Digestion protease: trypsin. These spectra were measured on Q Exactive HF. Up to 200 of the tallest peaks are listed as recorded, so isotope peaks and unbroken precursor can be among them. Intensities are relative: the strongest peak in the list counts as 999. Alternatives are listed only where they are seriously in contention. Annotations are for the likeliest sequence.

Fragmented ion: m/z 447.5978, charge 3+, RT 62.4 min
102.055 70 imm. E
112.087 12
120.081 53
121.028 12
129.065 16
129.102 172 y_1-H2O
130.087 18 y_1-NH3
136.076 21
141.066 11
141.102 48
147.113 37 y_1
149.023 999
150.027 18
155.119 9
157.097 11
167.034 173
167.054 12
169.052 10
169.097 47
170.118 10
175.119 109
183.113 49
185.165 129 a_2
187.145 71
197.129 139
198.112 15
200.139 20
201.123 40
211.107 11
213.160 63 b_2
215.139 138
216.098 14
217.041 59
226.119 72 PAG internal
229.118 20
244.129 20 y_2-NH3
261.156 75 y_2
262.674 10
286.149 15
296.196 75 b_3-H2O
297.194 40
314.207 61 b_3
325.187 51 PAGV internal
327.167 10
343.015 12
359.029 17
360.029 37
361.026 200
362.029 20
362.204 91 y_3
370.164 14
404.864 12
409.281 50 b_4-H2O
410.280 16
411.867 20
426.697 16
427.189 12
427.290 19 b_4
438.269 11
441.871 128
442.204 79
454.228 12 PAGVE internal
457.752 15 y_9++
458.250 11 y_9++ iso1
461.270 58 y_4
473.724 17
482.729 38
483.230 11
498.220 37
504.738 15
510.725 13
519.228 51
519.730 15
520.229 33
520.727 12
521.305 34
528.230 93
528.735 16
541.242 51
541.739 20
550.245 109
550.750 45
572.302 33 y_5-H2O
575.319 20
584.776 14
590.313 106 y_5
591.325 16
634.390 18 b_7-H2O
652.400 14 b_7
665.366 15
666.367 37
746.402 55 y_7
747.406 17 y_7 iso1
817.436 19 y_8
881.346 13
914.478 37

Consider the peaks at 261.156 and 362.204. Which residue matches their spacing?
Here the gap is 101.048, a match for threonine (T) with its residue mass of 101.048.

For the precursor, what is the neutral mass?
Mass (neutral) 1339.772 Da, computed as (m/z − 1.00728) × 3.

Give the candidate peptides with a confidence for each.
VITLPAGVEVTNK
ID confidence: confident, 99%

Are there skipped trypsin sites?
Missed cleavages: none.